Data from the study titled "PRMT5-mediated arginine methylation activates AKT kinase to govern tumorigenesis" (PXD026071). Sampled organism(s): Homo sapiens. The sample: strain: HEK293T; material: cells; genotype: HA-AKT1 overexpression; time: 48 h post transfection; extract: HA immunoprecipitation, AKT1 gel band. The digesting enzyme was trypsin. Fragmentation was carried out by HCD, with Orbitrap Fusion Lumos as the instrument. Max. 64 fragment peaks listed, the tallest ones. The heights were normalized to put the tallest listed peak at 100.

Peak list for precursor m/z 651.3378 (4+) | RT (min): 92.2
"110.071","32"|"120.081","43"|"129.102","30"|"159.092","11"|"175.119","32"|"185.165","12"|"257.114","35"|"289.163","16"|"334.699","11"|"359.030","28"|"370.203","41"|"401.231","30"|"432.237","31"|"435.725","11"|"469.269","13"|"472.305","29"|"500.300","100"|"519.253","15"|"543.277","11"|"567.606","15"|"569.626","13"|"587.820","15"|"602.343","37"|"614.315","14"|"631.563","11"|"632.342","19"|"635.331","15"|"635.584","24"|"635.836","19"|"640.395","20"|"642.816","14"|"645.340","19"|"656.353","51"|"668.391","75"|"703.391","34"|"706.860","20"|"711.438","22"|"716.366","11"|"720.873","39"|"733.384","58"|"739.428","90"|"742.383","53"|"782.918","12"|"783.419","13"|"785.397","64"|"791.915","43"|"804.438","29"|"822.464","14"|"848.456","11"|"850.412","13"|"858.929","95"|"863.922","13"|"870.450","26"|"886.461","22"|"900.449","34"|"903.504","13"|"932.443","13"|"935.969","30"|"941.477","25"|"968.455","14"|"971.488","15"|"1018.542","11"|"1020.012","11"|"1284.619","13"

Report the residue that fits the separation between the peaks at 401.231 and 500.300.
The separation is 99.069, consistent with valine (V) at residue mass 99.068.

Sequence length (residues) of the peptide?
22 residues.

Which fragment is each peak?
110.071 is imm(H), 120.081 is imm(F), 159.092 is imm(W), 175.119 is y1, 334.699 is b6^2, 401.231 is b3, 432.237 is y3, 472.305 is a4, 500.300 is b4, 587.820 is y10^2, 602.343 is y5, 635.331 is parent-64^4, 635.584 is parent-64^4 iso1, 635.836 is parent-64^4 iso2, 640.395 is a6, 656.353 is y11^2, 668.391 is b6, 703.391 is y6, 711.438 is a7, 720.873 is y12^2, 739.428 is b7, 785.397 is y13^2, 804.438 is y7, 822.464 is b8-64, 850.412 is b14^2, 858.929 is y14^2, 886.461 is b8, 900.449 is y15-64^2, 903.504 is y8, 932.443 is y15^2, 1018.542 is y9

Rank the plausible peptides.
RPFVPAAM(+15.99)FEEHRDVTTGIAWR - highly likely, 90%

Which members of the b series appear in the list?
b3, b4, b6, b7, b8 and b14.

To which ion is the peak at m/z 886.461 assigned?
It is b8 at m/z 886.461: the first 8 residues (RPFVPAAM), charge 1+.